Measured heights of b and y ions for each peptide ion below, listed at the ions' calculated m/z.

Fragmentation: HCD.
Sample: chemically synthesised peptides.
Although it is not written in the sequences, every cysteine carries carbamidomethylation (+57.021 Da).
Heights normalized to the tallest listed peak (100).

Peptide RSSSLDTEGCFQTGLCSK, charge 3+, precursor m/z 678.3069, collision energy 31
147.11 [36.0] <y1>; 234.14 [29.0] <y2>; 374.19 [4.0] <b7++>; 394.18 [49.0] <y3>; 418.20 [14.0] <b4>; 438.71 [8.0] <b8++>; 467.22 [12.0] <b9++>; 470.73 [3.0] <y8++>;
507.26 [11.0] <y4>; 531.29 [26.0] <b5>; 564.28 [45.0] <y5>; 646.32 [100.0] <b6>; 665.33 [76.0] <y6>; 747.36 [36.0] <b7>; 793.39 [39.0] <y7>; 876.41 [40.0] <b8>;
933.43 [33.0] <b9>; 940.46 [35.0] <y8>; 1093.46 [32.0] <b10>; 1100.49 [7.0] <y9>; 1157.51 [15.0] <y10>; 1240.53 [10.0] <b11>; 1286.55 [4.0] <y11>

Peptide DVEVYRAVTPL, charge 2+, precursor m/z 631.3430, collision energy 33
215.10 [16.0] <b2>; 229.15 [100.0] <y2>; 330.20 [15.0] <y3>; 344.15 [12.0] <b3>; 443.21 [2.0] <b4>; 573.83 [4.0] <y10++>; 656.41 [3.0] <y6>; 762.38 [4.0] <b6>;
819.47 [19.0] <y7>; 833.42 [6.0] <b7>; 918.54 [12.0] <y8>; 932.48 [15.0] <b8>; 1033.53 [36.0] <b9>; 1047.58 [16.0] <y9>

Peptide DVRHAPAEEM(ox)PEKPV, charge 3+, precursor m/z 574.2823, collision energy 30
215.14 [100.0] <y2>; 285.17 [9.0] <y5++>; 290.15 [10.0] <b5++>; 338.68 [11.0] <b6++>; 343.23 [12.0] <y3>; 358.69 [6.0] <y6++>; 374.20 [19.0] <b7++>; 438.72 [35.0] <b8++>;
503.24 [48.0] <b9++>; 508.26 [19.0] <b4>; 569.33 [49.0] <y5>; 571.77 [16.0] <y10++>; 576.76 [55.0] <b10++>; 579.30 [49.0] <b5>; 675.82 [4.0] <y12++>; 689.81 [12.0] <b12++>;
716.36 [7.0] <y6>; 747.39 [6.0] <b7>; 753.85 [22.0] <b13++>; 845.41 [9.0] <y7>; 876.43 [16.0] <b8>; 974.45 [6.0] <y8>; 1005.47 [11.0] <b9>; 1152.51 [12.0] <b10>

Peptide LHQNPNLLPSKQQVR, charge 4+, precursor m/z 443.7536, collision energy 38
175.12 [35.0] <y1>; 251.15 [59.0] <b2>; 274.19 [11.0] <y2>; 281.50 [4.0] <y7+++>; 295.66 [2.0] <b5++>; 329.70 [17.0] <y5++>; 352.68 [8.0] <b6++>; 373.22 [26.0] <y6++>;
379.21 [39.0] <b3>; 402.25 [26.0] <y3>; 409.22 [4.0] <b7++>; 421.75 [100.0] <y7++>; 478.29 [7.0] <y8++>; 493.25 [61.0] <b4>; 530.30 [67.0] <y4>; 590.30 [4.0] <b5>;
658.40 [43.0] <y5>; 704.35 [23.0] <b6>; 745.43 [99.0] <y6>; 817.43 [9.0] <b7>; 842.48 [37.0] <y7>; 955.57 [2.0] <y8>

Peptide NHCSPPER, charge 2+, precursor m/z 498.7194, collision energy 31
175.12 [26.0] <y1>; 252.11 [58.0] <b2>; 412.14 [12.0] <b3>; 441.70 [40.0] <y7++>; 498.27 [43.0] <y4>; 585.30 [60.0] <y5>; 745.33 [100.0] <y6>

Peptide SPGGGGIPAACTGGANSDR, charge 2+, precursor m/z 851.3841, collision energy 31
175.12 [4.0] <y1>; 185.09 [2.0] <b2>; 242.11 [2.0] <b3>; 299.14 [2.0] <b4>; 356.16 [2.0] <b5>; 413.18 [13.0] <b6>; 491.22 [3.0] <y4>; 526.26 [36.0] <b7>;
588.76 [14.0] <y12++>; 619.28 [1.0] <y6>; 676.30 [4.0] <y7>; 694.35 [1.0] <b9>; 765.39 [1.0] <b10>; 777.35 [4.0] <y8>; 807.87 [4.0] <y18++>; 937.38 [6.0] <y9>;
1008.42 [8.0] <y10>; 1079.45 [4.0] <y11>; 1176.51 [100.0] <y12>; 1289.59 [2.0] <y13>; 1346.61 [2.0] <y14>; 1403.63 [2.0] <y15>; 1517.68 [2.0] <y17>

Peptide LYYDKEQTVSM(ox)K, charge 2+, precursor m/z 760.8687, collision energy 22
147.11 [15.1] <y1>; 277.15 [42.4] <b2>; 294.15 [15.1] <y2>; 381.18 [54.5] <y3>; 440.22 [6.1] <b3>; 480.25 [12.1] <y4>; 483.75 [6.1] <y8++>; 541.26 [6.1] <y9++>;
555.24 [12.1] <b4>; 581.30 [18.2] <y5>; 622.79 [100.0] <y10++>; 683.34 [6.1] <b5>; 704.33 [33.3] <y11++>; 709.35 [12.1] <y6>; 812.38 [6.1] <b6>; 838.40 [30.3] <y7>;
940.44 [12.1] <b7>; 966.49 [21.2] <y8>; 1081.52 [21.2] <y9>; 1140.56 [27.3] <b9>; 1227.59 [6.1] <b10>; 1244.58 [33.3] <y10>

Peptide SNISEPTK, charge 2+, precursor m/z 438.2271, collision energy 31
147.11 [15.0] <y1>; 202.08 [76.0] <b2>; 248.16 [12.0] <y2>; 315.17 [3.0] <b3>; 337.69 [2.0] <y6++>; 345.21 [100.0] <y3>; 402.20 [2.0] <b4>; 474.26 [13.0] <y4>;
561.29 [76.0] <y5>; 674.37 [46.0] <y6>; 788.41 [3.0] <y7>

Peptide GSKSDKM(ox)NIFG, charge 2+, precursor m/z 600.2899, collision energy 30
145.06 [9.0] <b2>; 223.11 [97.0] <y2>; 273.16 [12.0] <b3>; 336.19 [4.0] <y3>; 360.19 [9.0] <b4>; 375.68 [2.0] <b7++>; 432.70 [41.0] <b8++>; 450.23 [2.0] <y4>;
489.24 [100.0] <b9++>; 528.26 [22.0] <y9++>; 562.77 [50.0] <b10++>; 571.78 [6.0] <y10++>; 603.31 [11.0] <b6>; 725.37 [4.0] <y6>; 750.35 [7.0] <b7>; 840.39 [8.0] <y7>;
864.39 [19.0] <b8>; 927.42 [25.0] <y8>; 977.47 [32.0] <b9>; 1055.52 [1.0] <y9>

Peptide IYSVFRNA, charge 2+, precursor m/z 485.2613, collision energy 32
277.15 [9.0] <b2>; 360.20 [3.0] <y3>; 364.19 [2.0] <b3>; 507.27 [14.0] <y4>; 606.34 [11.0] <y5>; 693.37 [100.0] <y6>; 856.43 [34.0] <y7>

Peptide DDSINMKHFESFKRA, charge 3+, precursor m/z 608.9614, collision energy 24
231.06 [5.0] <b2>; 318.09 [4.0] <b3>; 442.73 [2.0] <y7++>; 471.21 [2.0] <b8++>; 511.26 [4.0] <y8++>; 544.75 [2.0] <b9++>; 575.31 [3.0] <y9++>; 608.35 [100.0] <y5>;
640.83 [4.0] <y10++>; 697.85 [18.0] <y11++>; 737.39 [3.0] <y6>; 754.40 [5.0] <y12++>; 797.91 [8.0] <y13++>; 884.46 [2.0] <y7>; 1021.52 [2.0] <y8>

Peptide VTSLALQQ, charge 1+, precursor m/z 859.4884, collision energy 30
147.08 [64.6] <y1>; 201.12 [46.3] <b2>; 275.14 [70.8] <y2>; 388.22 [37.8] <y3>; 401.24 [31.7] <b4>; 472.28 [100.0] <b5>; 585.36 [52.4] <b6>; 713.42 [23.2] <b7>

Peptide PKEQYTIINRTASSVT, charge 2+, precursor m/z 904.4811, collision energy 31
219.13 [4.0] <y2>; 226.15 [80.0] <b2>; 355.20 [52.0] <b3>; 483.26 [24.0] <b4>; 646.32 [32.0] <b5>; 672.87 [8.0] <b11++>; 708.39 [16.0] <b12++>; 721.38 [12.0] <y7>;
747.37 [20.0] <b6>; 751.90 [20.0] <b13++>; 795.42 [44.0] <b14++>; 835.43 [48.0] <y8>; 844.95 [100.0] <b15++>; 855.95 [32.0] <y15++>; 860.45 [24.0] <b7>; 948.51 [64.0] <y9>;
973.54 [12.0] <b8>; 1061.59 [40.0] <y10>; 1162.64 [76.0] <y11>; 1325.71 [52.0] <y12>; 1415.76 [4.0] <b12>; 1453.76 [40.0] <y13>; 1582.81 [48.0] <y14>

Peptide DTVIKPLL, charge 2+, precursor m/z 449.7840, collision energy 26
132.10 [20.0] <y1>; 217.08 [57.0] <b2>; 245.19 [4.0] <y2>; 292.21 [1.0] <y5++>; 316.15 [14.0] <b3>; 341.75 [14.0] <y6++>; 342.24 [100.0] <y3>; 392.27 [2.0] <y7++>;
429.23 [5.0] <b4>; 470.33 [51.0] <y4>; 583.42 [91.0] <y5>; 654.38 [4.0] <b6>; 682.49 [59.0] <y6>; 767.47 [9.0] <b7>